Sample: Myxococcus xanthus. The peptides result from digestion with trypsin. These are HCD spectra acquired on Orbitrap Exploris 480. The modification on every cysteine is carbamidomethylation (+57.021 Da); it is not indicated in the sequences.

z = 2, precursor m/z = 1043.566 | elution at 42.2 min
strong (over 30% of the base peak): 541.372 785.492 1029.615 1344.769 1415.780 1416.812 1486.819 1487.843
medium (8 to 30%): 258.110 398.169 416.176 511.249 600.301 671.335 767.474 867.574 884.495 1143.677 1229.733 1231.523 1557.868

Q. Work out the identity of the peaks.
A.
- b3, 258.110
- b5-H2O, 398.169
- b5, 416.176
- b6-H2O, 511.249
- y5, 541.372
- b7, 600.301
- b8, 671.335
- y7, 785.492
- y9, 1029.615
- y11, 1229.733
- y12, 1344.769
- y13, 1415.780
- y14, 1486.819
- y15, 1557.868

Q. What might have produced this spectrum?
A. DAASALAAADSLPFPFPVVVK, firm